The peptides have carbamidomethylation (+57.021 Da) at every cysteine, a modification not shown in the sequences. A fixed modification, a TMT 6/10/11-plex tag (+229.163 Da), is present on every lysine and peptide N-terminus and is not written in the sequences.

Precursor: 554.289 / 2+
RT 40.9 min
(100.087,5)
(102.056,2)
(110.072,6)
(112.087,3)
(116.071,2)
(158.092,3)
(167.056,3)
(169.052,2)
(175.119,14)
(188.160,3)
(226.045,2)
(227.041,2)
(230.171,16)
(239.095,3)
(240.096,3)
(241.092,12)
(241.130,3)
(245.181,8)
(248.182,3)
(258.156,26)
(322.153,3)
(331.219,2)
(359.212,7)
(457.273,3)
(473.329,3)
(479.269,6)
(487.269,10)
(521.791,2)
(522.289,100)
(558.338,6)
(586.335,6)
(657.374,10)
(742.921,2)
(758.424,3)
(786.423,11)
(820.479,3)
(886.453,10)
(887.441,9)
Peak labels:
  175.12 y1+ +R
  322.15 y2+ +M(+15.99)
  359.21 b1+ +E
  487.27 b2+ +Q
  586.34 b3+ +V
  657.37 b4+ +A
  786.42 b5+ +E
  158.09 y1-NH3+
  258.16 y2-CH4SO+
  331.22 a1+
  558.34 a3+
  758.42 a5+
  522.29 parent-CH4SO++
  102.06 E immonium
  112.09 R-NH3 immonium
  230.17 tag ion
Suggested sequence: EQVAEM(+15.99)R
ID confidence: very high, 99%
Mods: oxidation on M6
Chemical formula: C42[13C]4H79N12[15N]O16S
Monoisotopic mass: 1106.5593 Da
Intensity explained: 70%
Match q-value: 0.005
Source protein: Apolipoprotein E (NOP53, A0ABI7Y5R7)
Measured neutral mass: 1106.563 Da

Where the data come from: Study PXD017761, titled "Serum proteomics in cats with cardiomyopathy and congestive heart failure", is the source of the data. Biological source: Felis catus. The sample: material: serum. Digested with trypsin. For these measurements the instrument was Q Exactive.